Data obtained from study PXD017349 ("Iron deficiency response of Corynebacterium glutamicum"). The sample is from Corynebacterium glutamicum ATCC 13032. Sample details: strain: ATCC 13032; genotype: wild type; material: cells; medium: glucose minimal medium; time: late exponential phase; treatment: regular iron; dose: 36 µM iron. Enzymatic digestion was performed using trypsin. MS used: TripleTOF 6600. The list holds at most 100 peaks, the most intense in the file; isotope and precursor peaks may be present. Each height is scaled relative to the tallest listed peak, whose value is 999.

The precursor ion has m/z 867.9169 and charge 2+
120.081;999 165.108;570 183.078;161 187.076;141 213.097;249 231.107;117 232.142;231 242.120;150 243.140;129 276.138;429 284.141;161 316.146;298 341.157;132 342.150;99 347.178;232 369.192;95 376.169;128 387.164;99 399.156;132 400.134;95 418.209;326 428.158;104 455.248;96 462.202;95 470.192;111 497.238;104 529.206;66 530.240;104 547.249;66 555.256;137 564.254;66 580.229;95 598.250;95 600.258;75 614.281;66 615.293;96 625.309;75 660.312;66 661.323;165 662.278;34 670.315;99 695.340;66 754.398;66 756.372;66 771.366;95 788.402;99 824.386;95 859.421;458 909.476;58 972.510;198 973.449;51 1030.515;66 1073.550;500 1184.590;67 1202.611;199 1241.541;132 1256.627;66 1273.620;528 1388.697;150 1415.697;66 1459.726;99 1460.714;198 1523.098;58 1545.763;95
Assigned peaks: 120.081 [imm(F)], 1273.620 [y12], 1073.550 [y10], 859.421 [y8], 276.138 [b2], 418.209 [y4], 347.178 [b3], 232.142 [y2], 1202.611 [y11], 972.510 [y9], 1388.697 [y13], 788.402 [y7], 1459.726 [y14], 462.202 [b4], 771.366 [y7-NH3], 1184.590 [y11-H2O], 547.249 [y5], 1256.627 [y12-NH3], 662.278 [b6]
Proposed peptide: FQADAETIAQLEGEGR
Confidence: very strong
Mods: none
Molecular formula: C73H115N21O28
Calculated monoisotopic mass: 1733.8220 Da
Explained intensity: 47%
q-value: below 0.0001
Protein match: Phosphoribosylformylglycinamidine synthase subunit PurQ (purQ, Q8NMI4)
Location: 148-163
Order taken from the database: F1-Q2, Q10-L11, G13-E14, G15-R16